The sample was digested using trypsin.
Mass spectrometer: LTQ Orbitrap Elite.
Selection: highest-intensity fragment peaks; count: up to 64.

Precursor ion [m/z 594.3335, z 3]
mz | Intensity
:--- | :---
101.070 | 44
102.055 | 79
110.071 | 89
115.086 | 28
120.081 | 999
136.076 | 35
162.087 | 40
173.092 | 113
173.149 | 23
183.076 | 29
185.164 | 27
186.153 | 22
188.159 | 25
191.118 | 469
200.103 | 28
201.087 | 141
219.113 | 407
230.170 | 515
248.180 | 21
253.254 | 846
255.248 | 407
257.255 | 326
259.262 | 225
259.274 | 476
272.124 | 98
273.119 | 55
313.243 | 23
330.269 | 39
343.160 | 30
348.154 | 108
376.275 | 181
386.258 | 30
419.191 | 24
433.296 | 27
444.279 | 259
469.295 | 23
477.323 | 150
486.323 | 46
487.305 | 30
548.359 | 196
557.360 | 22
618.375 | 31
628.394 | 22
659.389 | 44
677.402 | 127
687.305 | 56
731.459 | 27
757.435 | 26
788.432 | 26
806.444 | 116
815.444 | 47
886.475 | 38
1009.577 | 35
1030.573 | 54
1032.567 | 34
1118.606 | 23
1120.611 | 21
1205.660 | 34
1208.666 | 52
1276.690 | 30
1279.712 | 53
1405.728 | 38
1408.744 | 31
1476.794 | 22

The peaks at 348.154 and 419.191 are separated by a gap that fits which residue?
The gap is 71.037, which matches alanine (A), residue mass 71.037.

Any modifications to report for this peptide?
Yes, the following: a TMT 6/10/11-plex tag on K7 and a TMT 6/10/11-plex tag on K12.

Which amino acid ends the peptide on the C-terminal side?
Lysine (K)

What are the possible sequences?
- FAEAAQK(+229.16)EEATK(+229.16) (high)

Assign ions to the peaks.
376.275 is y1; 477.323 is y2; 548.359 is y3; 677.402 is y4; 806.444 is y5; 219.113 is b2; 348.154 is b3; 419.191 is b4; 659.389 is y4-18; 788.432 is y5-18; 191.118 is a2; 272.124 is int. AEA; 343.160 is int. AEAA; 557.360 is int. AQK(+229.16); 628.394 is int. AAQK(+229.16); 101.070 is imm Q; 102.055 is imm E; 120.081 is imm F; 230.170 is cleaved tag

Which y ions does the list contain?
y1, y2, y3, y4 and y5.

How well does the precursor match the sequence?
Against the calculated m/z of 594.3330, the error is +0.8 ppm.

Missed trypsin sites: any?
No cut occurred after K7, so the count is 1.